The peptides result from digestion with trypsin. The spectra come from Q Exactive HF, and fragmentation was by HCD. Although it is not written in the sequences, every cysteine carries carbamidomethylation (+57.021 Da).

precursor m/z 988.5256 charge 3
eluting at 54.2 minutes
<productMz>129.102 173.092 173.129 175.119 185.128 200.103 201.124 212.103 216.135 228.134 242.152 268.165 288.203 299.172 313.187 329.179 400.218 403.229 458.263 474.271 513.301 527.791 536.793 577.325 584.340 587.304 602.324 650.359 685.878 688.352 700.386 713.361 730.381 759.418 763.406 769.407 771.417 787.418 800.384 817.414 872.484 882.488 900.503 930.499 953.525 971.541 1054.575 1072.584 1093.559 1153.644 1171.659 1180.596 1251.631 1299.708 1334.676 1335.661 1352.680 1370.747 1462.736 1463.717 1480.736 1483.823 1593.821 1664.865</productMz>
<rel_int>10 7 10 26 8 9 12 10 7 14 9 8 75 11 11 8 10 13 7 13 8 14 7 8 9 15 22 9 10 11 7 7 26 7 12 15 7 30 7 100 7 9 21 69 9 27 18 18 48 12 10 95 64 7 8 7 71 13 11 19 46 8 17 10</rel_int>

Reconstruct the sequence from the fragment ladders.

The neutral mass calculated from the precursor m/z 988.5256 and charge 3+ is 2962.555 Da.

From a start of water plus a proton (19.018), the y ions read from the C-terminal end:
y1 175.119: +156.101 = R
y2 288.203: +113.084 = L/I
y3 403.229: +115.026 = D
y4 474.271: +71.042 = A
y5 602.324: +128.053 = Q
y6 730.381: +128.057 = Q
y7 817.414: +87.033 = S
y8 930.499: +113.085 = L/I
y9 1093.559: +163.060 = Y
y10 1180.596: +87.037 = S
y11 1251.631: +71.035 = A
y12 1352.680: +101.049 = T
y13 1480.736: +128.056 = Q
y14 1593.821: +113.085 = L/I
y15 1664.865: +71.044 = A
From the last y ion to the whole peptide (MH+): 1298.70 = residues left unassigned

b series, N-terminal end first, starting from the mass of a proton (1.007):
b2 201.124: +200.117 = tentatively L/I + S, or T + V, order unknown
b4 458.263: +257.139 = tentatively E + K, or R + T, order unknown
b5 587.304: +129.041 = E
b6 688.352: +101.048 = T
b7 787.418: +99.066 = V
b8 900.503: +113.085 = L/I
b9 971.541: +71.038 = A
b10 1072.584: +101.043 = T
b11 1171.659: +99.075 = V
b12 1299.708: +128.049 = Q
b13 1370.747: +71.039 = A
b14 1483.823: +113.076 = L/I

Reading, N- to C-terminus: <200.117><257.139>ETVLATVQALQTASYLSQQADLR (unresolved stretches are given as masses). Any L could be I.

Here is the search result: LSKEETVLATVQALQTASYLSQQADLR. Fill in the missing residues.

200.117 Da is LS, whose residues add up to 200.116.
257.139 Da is KE, whose residues add up to 257.138.
Whole peptide: calculated 2962.561 Da, measured 2962.555.

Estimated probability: 99%
Peak assignments: 173.092: int(AT) | 173.129: a2 | 175.119: y1 | 185.128: int(LA) | 200.103: int(QA) | 201.124: b2 | 216.135: int(SK) | 228.134: int(VQ) | 242.152: int(LQ) | 288.203: y2 | 299.172: int(VQA) | 313.187: int(QAL) | 329.179: int(TVQ) | 400.218: int(ATVQ) | 403.229: y3 | 458.263: b4 | 474.271: y4 | 527.791: b10-H2O++ | 536.793: b10++ | 577.325: b11-H2O++ | 587.304: b5 | 602.324: y5 | 650.359: b12++ | 685.878: b13++ | 688.352: b6 | 713.361: y6-NH3 | 730.381: y6 | 759.418: a7 | 769.407: b7-H2O | 787.418: b7 | 800.384: y7-NH3 | 817.414: y7 | 882.488: b8-H2O | 900.503: b8 | 930.499: y8 | 953.525: b9-H2O | 971.541: b9 | 1054.575: b10-H2O | 1072.584: b10 | 1093.559: y9 | 1153.644: b11-H2O | 1171.659: b11 | 1180.596: y10 | 1251.631: y11 | 1299.708: b12 | 1334.676: y12-H2O | 1335.661: y12-NH3 | 1352.680: y12 | 1370.747: b13 | 1462.736: y13-H2O | 1463.717: y13-NH3 | 1480.736: y13 | 1483.823: b14 | 1593.821: y14 | 1664.865: y15